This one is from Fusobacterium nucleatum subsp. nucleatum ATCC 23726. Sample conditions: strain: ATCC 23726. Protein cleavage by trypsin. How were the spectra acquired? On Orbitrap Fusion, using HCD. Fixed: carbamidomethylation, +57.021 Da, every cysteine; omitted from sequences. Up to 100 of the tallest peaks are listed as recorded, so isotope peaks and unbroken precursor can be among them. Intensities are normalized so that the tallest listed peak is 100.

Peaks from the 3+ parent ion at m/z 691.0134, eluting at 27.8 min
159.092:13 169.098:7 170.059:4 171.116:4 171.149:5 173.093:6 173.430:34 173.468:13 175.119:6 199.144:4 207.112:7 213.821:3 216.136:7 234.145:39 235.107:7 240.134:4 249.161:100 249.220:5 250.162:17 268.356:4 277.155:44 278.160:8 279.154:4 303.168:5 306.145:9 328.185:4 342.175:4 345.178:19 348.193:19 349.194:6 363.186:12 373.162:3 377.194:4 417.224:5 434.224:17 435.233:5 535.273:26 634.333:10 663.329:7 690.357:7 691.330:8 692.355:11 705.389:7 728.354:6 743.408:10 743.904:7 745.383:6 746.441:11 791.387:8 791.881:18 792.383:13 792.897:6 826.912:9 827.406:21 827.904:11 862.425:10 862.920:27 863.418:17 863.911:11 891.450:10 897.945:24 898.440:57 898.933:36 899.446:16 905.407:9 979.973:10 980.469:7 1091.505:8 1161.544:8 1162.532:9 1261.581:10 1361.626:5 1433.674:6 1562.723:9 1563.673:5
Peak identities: 234.145: y2, 363.186: y3, 434.224: y4, 535.273: y5, 634.333: y6, 705.389: y7, 891.450: y8, 791.387: y14 2+, 826.912: y15 2+, 862.425: y16 2+, 897.945: y17 2+, 277.155: b2, 348.193: b3, 216.136: y2-H2O, 345.178: y3-H2O, 173.093: y3-H2O 2+, 249.161: a2, 207.112: int. YA-CO, 235.107: int. YA, 306.145: int. YAA, 159.092: imm(W), 250.162: a2 M+1, 278.160: b2 M+1, 349.194: b3 M+1
Proposed sequence: LYAAAGAEYRNWAVTAESK (0.99)
Mods: none
Explained intensity: 46%
Organism: Fusobacterium nucleatum
Measured neutral mass: 2070.018 Da